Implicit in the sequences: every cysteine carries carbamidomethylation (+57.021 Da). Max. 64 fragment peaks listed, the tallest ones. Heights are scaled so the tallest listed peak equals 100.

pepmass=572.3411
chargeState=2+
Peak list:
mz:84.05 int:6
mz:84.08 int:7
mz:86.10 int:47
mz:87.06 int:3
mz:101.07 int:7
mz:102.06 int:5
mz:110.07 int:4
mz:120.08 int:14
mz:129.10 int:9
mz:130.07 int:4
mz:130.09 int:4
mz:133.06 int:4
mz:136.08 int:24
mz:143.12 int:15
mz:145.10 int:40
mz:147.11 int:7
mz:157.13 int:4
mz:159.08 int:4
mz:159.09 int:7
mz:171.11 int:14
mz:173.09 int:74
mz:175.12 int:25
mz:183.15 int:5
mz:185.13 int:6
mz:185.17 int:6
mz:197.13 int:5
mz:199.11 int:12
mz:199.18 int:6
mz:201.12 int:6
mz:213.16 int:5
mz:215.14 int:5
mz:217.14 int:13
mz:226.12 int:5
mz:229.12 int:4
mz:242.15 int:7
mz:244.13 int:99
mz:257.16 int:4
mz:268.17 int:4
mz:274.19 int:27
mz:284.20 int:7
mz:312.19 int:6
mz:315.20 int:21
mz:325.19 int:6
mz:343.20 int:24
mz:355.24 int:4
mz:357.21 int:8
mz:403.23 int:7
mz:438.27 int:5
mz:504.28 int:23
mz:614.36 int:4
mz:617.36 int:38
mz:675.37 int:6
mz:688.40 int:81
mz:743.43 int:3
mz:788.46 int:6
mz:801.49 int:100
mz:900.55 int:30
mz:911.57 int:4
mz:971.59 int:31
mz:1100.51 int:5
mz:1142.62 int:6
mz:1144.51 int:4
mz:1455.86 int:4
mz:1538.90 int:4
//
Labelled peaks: y7 = 801.49 | b3 = 244.13 | y6 = 688.40 | b2 = 173.09 | L/I immonium = 86.10 | a2 = 145.10 | y5 = 617.36 | y9 = 971.59 | y8 = 900.55 | y2 = 274.19 | y1 = 175.12 | b4 = 343.20 | y4 = 504.28 | a4 = 315.20 | int(AV-CO) = 143.12 | int(AV) = 171.11 | int(AAV) = 242.15 | int(AVL) = 284.20 | y3 = 403.23 | int(EV-CO) = 201.12 | E-H2O immonium = 84.05 | b4-H2O = 325.19 | int(LA) = 185.13 | int(VL-CO) = 185.17 | int(LT-H2O) = 197.13 | b3-H2O = 226.12 | E immonium = 102.06 | b5-H2O = 438.27 | int(LT) = 215.14 | int(VL) = 213.16 | int(LA-CO) = 157.13 | y2-NH3 = 257.16 | int(AAVL) = 355.24 | int(EV) = 229.12
Proposed sequence: TAAVLALTEVR (0.99)
Elemental formula: C50H90N14O16
Calculated monoisotopic mass: 1142.6659 Da
Error: +1.5 ppm
Matched intensity: 80%
Backbone bonds with an ion: 9 of 10
Residues whose order the peaks leave open: T1-A2

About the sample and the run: Sample: Sordaria macrospora. Experimental condition: material: mycelium; medium: Sordaria Westergaard's medium with 50 nM biotin and 40 mg/L arginine; time: 4 days growth; treatment: biotin boost 10 µM, 30 min; extract: biotin affinity purification (Strep-Tactin). Peptides were generated by digestion with trypsin. Acquired on Q Exactive HF. Where isotope peaks gave a fragment's charge, it was converted to its singly charged m/z.